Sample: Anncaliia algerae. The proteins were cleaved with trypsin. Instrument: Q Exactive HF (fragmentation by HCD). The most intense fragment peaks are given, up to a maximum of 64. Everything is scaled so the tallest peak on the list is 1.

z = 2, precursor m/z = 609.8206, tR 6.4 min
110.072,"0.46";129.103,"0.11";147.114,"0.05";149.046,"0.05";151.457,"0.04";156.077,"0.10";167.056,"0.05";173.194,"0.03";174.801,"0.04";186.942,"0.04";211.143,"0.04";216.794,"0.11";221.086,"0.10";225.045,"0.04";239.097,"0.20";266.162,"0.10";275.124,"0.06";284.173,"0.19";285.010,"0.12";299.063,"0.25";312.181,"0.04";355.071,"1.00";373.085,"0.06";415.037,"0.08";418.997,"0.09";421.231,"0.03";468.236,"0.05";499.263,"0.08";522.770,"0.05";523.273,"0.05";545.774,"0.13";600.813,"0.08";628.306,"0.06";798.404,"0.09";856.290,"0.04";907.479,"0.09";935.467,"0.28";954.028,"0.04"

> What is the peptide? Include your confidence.
IRNDEVAHHK (99%)

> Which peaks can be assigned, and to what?
* 110.07 = H immonium
* 935.47 = b8
* 284.17 = y2
* 129.10 = y1-H2O
* 266.16 = y2-H2O
* 798.40 = b7
* 907.48 = a8
* 499.26 = b4
* 600.81 = parent-H2O++
* 628.31 = b5
* 147.11 = y1
* 468.24 = b8++
* 421.23 = y3

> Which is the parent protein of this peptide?
Uncharacterized protein (H312_00432, A0A059F4P1), residues 142 to 151.

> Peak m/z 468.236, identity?
The identity of the m/z 468.236 peak is b8++: the first 8 residues (IRNDEVAH), charge 2+.